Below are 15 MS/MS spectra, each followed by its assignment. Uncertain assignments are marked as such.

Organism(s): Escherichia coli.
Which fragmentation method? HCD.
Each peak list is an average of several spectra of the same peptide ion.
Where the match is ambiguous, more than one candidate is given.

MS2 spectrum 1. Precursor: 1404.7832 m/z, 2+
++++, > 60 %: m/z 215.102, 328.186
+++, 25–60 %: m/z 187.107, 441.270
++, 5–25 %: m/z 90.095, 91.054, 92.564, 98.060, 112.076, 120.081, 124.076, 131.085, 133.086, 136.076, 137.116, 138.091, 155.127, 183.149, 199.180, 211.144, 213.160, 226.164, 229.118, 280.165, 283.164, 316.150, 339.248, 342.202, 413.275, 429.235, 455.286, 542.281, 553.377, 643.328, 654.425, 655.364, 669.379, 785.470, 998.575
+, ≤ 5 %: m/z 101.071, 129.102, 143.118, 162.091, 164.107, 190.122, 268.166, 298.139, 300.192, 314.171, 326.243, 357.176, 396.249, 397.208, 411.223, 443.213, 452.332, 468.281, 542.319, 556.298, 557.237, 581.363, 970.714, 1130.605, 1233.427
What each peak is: 137.116 is y1-H2O+, 155.127 is y1+, 183.149 is int PL-CO, 187.107 is a2+, 211.144 is int PL, 213.160 is int VL, 215.102 is b2+, 226.164 is y2+, 229.118 is int LD, 298.139 is int DVT-H2O, 300.192 is a3+, 316.150 is int DVT, 326.243 is int VLL, 328.186 is b3+, 339.248 is y3+, 342.202 is int LLD, 413.275 is a4+, 429.235 is int LDVT, 441.270 is b4+, 452.332 is y4+, 455.286 is int LLLD, 468.281 is int PLSLG, 553.377 is y5+, 581.363 is int PLSLGI, 654.425 is y6+, 669.379 is b6+, 785.470 is y7+, 998.575 is y10+
Best candidate: DVLLLDVTPLSLGIETMGGVMTTLIAK(+8)
How sure: 90%

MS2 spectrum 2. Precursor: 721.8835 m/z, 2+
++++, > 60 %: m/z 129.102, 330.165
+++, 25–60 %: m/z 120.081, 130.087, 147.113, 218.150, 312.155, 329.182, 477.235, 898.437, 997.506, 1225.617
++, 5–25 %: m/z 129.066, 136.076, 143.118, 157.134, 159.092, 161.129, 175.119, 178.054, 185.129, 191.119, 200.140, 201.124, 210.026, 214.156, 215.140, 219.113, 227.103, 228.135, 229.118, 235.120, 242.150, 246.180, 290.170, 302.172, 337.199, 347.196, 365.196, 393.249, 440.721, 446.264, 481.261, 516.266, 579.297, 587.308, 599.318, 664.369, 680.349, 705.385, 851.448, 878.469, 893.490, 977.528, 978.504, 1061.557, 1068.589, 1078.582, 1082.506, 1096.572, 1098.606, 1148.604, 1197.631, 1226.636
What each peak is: 129.066 is int AG, 129.102 is y1-H2O+, 130.087 is y1-NH3+, 147.113 is y1+, 200.140 is y2-H2O+, 201.124 is y2-NH3+, 214.156 is int IQ-CO, 218.150 is y2+, 229.118 is int EV, 242.150 is int IQ, 329.182 is y3-H2O+, 330.165 is y3-NH3+, 347.196 is y3+, 440.721 is b8-H2O++, 446.264 is y4+, 898.437 is b8+, 997.506 is b9+, 1068.589 is a10+, 1096.572 is b10+, 1197.631 is a11+, 1225.617 is b11+, 1226.636 is b11+ iso1
Best candidate: (fo)-RIQNAGTEVVEAK
How sure: 70%
Other contenders: RIQNAGT(fo)EVVEAK (confidence 15%)

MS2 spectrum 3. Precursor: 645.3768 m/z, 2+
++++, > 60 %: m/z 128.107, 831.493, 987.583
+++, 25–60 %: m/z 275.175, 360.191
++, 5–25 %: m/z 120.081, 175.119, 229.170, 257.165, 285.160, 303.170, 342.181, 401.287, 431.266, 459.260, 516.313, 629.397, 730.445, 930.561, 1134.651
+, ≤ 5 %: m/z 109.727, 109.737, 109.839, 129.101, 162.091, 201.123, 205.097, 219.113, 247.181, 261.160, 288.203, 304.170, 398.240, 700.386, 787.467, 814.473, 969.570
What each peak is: 120.081 is immonium F, 128.107 is a1+, 175.119 is y1+, 201.123 is int VT, 205.097 is int FG, 275.175 is a2+, 285.160 is b2-H2O+, 288.203 is y2+, 303.170 is b2+, 304.170 is int FGV, 342.181 is b3-H2O+, 360.191 is b3+, 401.287 is y3+, 431.266 is a4+, 459.260 is b4+, 516.313 is y4+, 629.397 is y5+, 730.445 is y6+, 814.473 is y7-NH3+, 831.493 is y7+, 930.561 is y8+, 969.570 is y9-H2O+, 987.583 is y9+, 1134.651 is y10+
Best candidate: (ac)-LFGVTTLDIIR
How sure: 99%

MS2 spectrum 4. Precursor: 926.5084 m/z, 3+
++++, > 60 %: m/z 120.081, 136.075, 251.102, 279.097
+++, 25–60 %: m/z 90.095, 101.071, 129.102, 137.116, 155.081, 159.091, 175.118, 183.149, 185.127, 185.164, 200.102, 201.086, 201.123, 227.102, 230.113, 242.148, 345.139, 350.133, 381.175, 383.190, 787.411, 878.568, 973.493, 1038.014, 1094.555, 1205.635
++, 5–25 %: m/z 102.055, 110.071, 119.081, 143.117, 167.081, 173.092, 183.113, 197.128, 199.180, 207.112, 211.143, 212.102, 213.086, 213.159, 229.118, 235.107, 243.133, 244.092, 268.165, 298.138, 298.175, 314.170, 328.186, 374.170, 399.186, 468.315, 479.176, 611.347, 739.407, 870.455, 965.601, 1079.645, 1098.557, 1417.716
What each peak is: 101.071 is immonium Q, 102.055 is immonium E, 185.127 is y1+, 185.164 is a2+, 213.159 is b2+, 242.148 is y2+, 328.186 is b3+, 468.315 is y4+, 878.568 is y8+, 965.601 is y9+, 1079.645 is y10+
Best candidate: VIDGTLTQLGELAQQMNSPSLIIIGR(+10)
How sure: 90%

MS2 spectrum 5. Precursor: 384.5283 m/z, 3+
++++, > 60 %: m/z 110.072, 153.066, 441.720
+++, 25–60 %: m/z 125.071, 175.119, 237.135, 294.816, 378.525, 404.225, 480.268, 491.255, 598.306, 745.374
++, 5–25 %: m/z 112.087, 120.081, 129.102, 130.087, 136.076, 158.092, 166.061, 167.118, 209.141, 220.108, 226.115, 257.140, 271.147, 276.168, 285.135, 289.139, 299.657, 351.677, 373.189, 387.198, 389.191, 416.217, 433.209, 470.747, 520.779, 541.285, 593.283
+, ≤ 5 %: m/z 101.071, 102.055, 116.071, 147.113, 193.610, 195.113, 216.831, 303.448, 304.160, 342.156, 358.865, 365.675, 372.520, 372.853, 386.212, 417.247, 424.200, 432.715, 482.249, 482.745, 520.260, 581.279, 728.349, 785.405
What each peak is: 101.071 is immonium Q, 110.072 is immonium H, 112.087 is immonium R-NH3, 120.081 is immonium F, 153.066 is b2-H2O+, 158.092 is y1-NH3+, 175.119 is y1+, 193.610 is y3-H2O++, 209.141 is int VH-CO, 237.135 is int VH, 257.140 is int HF-CO, 271.147 is y4++, 276.168 is y2+, 285.135 is int HF, 294.816 is y7+++, 299.657 is y5++, 342.156 is int HFG, 365.675 is b7-H2O++, 373.189 is y6++, 378.525 is p-H2O+++, 386.212 is y3-H2O+, 387.198 is y3-NH3+, 389.191 is b4-H2O+, 404.225 is y3+, 424.200 is int GHQT, 432.715 is y7-H2O++, 433.209 is y7-NH3++, 441.720 is y7++, 482.249 is y8-H2O++, 482.745 is y8-NH3++, 491.255 is y8++, 541.285 is y4+, 581.279 is y5-NH3+, 593.283 is b6-H2O+, 598.306 is y5+, 728.349 is y6-NH3+, 745.374 is y6+
Best candidate: (ac)-AGVHFGHQTR
How sure: 99%

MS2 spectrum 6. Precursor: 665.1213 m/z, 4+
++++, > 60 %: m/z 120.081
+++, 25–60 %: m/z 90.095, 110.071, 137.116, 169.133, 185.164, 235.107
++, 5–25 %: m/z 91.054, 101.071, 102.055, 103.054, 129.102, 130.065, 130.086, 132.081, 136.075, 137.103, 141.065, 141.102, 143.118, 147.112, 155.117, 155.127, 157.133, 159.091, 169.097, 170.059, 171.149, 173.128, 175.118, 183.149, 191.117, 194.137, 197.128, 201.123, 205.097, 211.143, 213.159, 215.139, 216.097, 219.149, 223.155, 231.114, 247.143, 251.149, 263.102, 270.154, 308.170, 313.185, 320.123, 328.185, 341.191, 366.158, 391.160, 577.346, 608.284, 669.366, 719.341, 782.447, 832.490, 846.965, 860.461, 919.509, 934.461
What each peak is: 101.071 is immonium Q, 102.055 is immonium E, 110.071 is immonium H, 120.081 is immonium F, 137.116 is y1-H2O+, 155.127 is y1+, 185.164 is a2+, 213.159 is b2+, 270.154 is y2+, 313.185 is int QIA, 320.123 is int DFG, 328.185 is b3+, 341.191 is y3+, 391.160 is int DFGA, 669.366 is y6+, 782.447 is y7+, 919.509 is y8+
Best candidate: IVDFGAFVAIGGGK(+8)EGLVHISQIADK(+8)
How sure: 90%

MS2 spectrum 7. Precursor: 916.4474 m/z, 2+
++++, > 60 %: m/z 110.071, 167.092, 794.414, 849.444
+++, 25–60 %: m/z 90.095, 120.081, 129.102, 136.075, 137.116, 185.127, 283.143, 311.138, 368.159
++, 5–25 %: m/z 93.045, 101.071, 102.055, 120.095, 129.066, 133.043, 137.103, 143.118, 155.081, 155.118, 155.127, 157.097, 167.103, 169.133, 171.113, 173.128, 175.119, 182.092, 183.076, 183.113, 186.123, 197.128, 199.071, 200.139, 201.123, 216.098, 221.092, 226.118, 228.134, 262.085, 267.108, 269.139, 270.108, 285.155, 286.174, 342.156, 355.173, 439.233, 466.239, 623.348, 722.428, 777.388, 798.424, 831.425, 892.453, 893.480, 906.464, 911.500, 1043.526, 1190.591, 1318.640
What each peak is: 101.071 is immonium Q, 102.055 is immonium E, 110.071 is immonium H, 120.081 is immonium F, 136.075 is immonium Y, 283.143 is a2+, 285.155 is int GVQ, 311.138 is b2+, 368.159 is b3+, 439.233 is int VTHT
Best candidate: FYGVQFH(cam)PEVTHTR(cam)
How sure: 25%
Other contenders: FYGVQFHPEVTH(cam)TR(cam) (confidence 25%); FYGVQFHPE(cam)VTHTR(cam) (confidence 5%); something else (confidence 45%)

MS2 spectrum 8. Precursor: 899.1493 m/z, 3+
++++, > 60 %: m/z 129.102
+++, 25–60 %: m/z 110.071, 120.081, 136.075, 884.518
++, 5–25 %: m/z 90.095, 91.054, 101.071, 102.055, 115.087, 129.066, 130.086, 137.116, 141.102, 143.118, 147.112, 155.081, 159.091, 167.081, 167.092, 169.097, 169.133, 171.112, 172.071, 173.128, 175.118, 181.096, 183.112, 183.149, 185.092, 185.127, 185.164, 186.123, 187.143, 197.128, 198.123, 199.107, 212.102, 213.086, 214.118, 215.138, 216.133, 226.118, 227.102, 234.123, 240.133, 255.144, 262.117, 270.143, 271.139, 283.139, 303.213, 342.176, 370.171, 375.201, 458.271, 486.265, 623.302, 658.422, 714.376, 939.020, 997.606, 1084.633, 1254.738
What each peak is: 102.055 is immonium E, 175.118 is y1+, 198.123 is b2-H2O+, 199.107 is b2-NH3+, 216.133 is b2+, 255.144 is b3-H2O+, 271.139 is int GNV, 303.213 is y2+, 370.171 is b4-NH3+, 458.271 is a5+, 486.265 is b5+, 658.422 is y5+, 714.376 is b7+, 884.518 is y7+, 997.606 is y8+, 1084.633 is y9+, 1254.738 is y11+
Best candidate: SKGNVIDPLDM(cam)VDGISLPELLEKR
How sure: 70%
Other contenders: SKGNVIDPLD(cam)MVDGISLPELLEKR (confidence 10%); SKGNVIDPLDMVD(cam)GISLPELLEKR (confidence 10%)

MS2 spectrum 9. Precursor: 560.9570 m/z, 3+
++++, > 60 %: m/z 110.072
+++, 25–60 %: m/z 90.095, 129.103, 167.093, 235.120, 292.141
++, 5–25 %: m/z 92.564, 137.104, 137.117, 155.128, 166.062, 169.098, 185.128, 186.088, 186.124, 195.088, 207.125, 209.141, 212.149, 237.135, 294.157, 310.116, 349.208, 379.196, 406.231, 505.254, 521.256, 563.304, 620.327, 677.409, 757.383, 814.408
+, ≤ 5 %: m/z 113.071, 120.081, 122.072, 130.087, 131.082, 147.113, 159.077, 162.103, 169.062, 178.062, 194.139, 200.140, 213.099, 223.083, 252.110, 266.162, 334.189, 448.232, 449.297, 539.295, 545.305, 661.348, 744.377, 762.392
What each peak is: 110.072 is immonium H, 129.103 is y1-H2O+, 130.087 is y1-NH3+, 147.113 is y1+, 186.124 is y2-H2O+, 292.141 is b2+, 310.116 is int DHG, 505.254 is b4+, 661.348 is b6+, 744.377 is b7-H2O+, 762.392 is b7+
Best candidate: PH(cam)VNVGTIGH(cam)VDHGK
How sure: 30%
Other contenders: PH(cam)VNVGTIGHVDH(cam)GK (confidence 25%); (cam)-PHVNVGTIGH(cam)VDHGK (confidence 10%); (cam)-PHVNVGTIGHVDH(cam)GK (confidence 10%); something else (confidence 25%)

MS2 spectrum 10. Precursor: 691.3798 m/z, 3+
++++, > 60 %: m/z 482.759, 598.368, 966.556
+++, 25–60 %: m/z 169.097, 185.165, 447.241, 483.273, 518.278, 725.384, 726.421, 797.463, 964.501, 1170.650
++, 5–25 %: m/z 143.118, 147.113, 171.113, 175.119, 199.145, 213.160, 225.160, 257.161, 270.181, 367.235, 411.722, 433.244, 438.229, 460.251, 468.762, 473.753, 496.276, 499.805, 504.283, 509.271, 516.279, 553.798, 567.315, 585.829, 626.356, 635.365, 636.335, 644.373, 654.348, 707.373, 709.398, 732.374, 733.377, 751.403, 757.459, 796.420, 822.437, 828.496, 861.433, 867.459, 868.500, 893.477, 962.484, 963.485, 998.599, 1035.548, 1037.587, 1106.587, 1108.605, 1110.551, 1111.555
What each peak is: 169.097 is b2+, 175.119 is y1+, 598.368 is y6+, 709.398 is y16++, 726.421 is y7+, 797.463 is y8+, 868.500 is y9+
Best candidate: APAK(pam)ESAPAAAAPAAQPALAAR
How sure: 90%

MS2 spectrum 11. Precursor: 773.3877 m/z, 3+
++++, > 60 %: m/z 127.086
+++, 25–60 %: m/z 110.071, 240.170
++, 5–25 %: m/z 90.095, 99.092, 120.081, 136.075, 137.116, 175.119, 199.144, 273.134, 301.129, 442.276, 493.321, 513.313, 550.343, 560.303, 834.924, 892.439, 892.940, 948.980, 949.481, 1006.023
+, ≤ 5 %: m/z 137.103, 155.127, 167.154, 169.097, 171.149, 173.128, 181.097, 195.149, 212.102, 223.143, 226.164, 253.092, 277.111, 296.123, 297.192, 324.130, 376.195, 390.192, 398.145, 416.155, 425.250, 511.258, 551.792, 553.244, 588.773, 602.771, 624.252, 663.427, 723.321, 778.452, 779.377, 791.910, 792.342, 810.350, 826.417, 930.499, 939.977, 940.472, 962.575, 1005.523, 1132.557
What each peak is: 110.071 is immonium H, 136.075 is immonium Y, 273.134 is a2+, 277.111 is b4++, 301.129 is b2+, 398.145 is b3-H2O+, 416.155 is b3+, 624.252 is b5+, 723.321 is b6+
Best candidate: HYDHAVS(prop)PMDVALDIGPGLAK(prop)
How sure: 90%

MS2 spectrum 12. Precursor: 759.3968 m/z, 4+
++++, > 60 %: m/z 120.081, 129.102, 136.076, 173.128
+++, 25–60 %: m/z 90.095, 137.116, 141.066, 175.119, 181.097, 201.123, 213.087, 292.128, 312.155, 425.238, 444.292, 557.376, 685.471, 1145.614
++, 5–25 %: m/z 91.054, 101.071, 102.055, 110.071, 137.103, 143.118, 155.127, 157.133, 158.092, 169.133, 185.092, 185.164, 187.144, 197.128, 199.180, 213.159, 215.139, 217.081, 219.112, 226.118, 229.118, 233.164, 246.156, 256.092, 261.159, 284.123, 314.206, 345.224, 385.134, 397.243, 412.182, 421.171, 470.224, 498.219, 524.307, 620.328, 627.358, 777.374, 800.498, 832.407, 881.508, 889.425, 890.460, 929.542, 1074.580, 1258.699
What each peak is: 101.071 is immonium Q, 102.055 is immonium E, 136.076 is immonium Y, 158.092 is y1-NH3+, 175.119 is y1+, 246.156 is y2+, 292.128 is b2+, 345.224 is y3+, 421.171 is b3+, 444.292 is y4+, 557.376 is y5+, 685.471 is y6+, 777.374 is b6+, 800.498 is y7+, 890.460 is b7+, 929.542 is y8+, 1074.580 is b9+, 1145.614 is y10+, 1258.699 is y11+
Best candidate: YQELKDIIAILGM(co2)DELSEEDKLVVAR
How sure: 99%

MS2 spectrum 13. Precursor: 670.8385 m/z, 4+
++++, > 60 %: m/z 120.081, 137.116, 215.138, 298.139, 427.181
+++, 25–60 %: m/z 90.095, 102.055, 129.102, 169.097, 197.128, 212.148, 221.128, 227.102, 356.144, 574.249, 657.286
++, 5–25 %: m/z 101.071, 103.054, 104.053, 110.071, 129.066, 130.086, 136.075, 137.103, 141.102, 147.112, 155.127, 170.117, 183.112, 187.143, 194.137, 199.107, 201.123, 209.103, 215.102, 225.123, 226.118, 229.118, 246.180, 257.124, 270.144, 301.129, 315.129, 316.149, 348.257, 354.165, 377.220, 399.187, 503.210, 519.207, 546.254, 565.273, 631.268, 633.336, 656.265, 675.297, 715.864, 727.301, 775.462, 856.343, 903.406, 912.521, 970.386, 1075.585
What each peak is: 101.071 is immonium Q, 102.055 is immonium E, 104.053 is immonium M, 120.081 is immonium F, 129.102 is y1-H2O+, 130.086 is y1-NH3+, 147.112 is y1+, 246.180 is y2+, 377.220 is y3+, 633.336 is y6+
Best candidate: DGVSVAKEIELADK(pam)FENMGAQMVK
How sure: 60%
Other contenders: something else (confidence 40%)

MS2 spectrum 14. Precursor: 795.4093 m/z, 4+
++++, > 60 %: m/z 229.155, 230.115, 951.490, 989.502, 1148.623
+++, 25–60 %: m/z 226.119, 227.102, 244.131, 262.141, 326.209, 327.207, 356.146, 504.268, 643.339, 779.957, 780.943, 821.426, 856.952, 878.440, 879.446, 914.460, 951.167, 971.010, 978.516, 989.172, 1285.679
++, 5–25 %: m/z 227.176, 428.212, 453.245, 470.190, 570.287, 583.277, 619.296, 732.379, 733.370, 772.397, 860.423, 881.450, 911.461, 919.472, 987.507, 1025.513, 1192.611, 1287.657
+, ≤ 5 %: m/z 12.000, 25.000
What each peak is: 227.102 is int PE, 244.131 is y2-H2O+, 262.141 is y2+, 327.207 is b3+, 356.146 is int PEE, 428.212 is int AVEQ, 470.190 is int NPEE, 504.268 is y4+, 619.296 is y5+, 643.339 is y11++, 732.379 is y6+, 733.370 is y6+ iso1, 821.426 is y14++, 856.952 is y15++, 879.446 is y7+, 914.460 is y16++, 951.490 is y25+++, 971.010 is y17++, 978.516 is y8+, 989.502 is y26+++, 1148.623 is y10+, 1192.611 is y21++, 1285.679 is y11+
Best candidate: LVNPEELKQ(deam)DAIDAVEQHGIVFIDEIDK
How sure: 95%

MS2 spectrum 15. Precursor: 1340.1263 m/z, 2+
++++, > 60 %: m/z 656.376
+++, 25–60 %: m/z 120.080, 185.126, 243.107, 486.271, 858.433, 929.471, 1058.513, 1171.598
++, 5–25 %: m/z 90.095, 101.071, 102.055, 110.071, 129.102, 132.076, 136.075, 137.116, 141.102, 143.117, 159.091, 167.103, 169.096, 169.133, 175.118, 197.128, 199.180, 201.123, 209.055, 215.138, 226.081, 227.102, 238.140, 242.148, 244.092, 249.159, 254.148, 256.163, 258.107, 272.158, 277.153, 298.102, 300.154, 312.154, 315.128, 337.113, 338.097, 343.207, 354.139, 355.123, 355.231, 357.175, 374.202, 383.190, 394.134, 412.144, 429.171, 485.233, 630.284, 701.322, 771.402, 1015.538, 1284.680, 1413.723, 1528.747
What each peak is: 101.071 is immonium Q, 102.055 is immonium E, 120.080 is immonium F, 175.118 is y1+, 215.138 is a2+, 357.175 is b3+, 485.233 is b4+
Best candidate: IENQEGLN(deam)N(deam)FDEILEASDGIMVAR
How sure: 35%
Other contenders: IENQEGLN(deam)NFDEILEASDGIMVAR(cit) (confidence 10%); IENQEGLNN(deam)FDEILEASDGIMVAR(cit) (confidence 5%); something else (confidence 50%)